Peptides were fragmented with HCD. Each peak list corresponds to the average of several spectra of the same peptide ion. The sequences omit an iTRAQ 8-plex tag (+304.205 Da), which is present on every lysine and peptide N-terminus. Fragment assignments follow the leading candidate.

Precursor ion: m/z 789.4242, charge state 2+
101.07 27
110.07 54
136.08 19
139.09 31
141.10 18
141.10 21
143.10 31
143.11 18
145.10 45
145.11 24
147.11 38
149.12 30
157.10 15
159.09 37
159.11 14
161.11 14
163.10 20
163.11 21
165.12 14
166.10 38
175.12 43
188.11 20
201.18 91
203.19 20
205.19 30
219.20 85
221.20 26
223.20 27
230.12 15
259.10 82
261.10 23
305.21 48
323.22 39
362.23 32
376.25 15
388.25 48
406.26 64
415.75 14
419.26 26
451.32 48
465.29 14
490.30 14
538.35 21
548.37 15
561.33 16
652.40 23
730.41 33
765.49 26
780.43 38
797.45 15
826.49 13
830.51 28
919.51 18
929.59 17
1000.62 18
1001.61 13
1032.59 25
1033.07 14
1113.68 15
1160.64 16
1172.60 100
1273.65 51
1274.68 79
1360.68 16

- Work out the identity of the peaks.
  * 159.09 = imm. W
* 175.12 = y1
* 305.21 = tag ion
* 406.26 = b1
* 730.41 = y6
* 780.43 = precursor-H2O^2
* 919.51 = b6
* 1032.59 = b7
* 1172.60 = y10

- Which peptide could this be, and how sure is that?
  TPVMDALWANR
How sure: very strong
Lower-ranked matches: none in contention

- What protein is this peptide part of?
  2,3-bisphosphoglycerate-independent phosphoglycerate mutase (gpmI, P37689), residues 32 to 42.

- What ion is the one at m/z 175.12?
  Peak at m/z 175.12, assigned y1: the last residue (R), charge 1+.

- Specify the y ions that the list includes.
  y1, y6 and y10.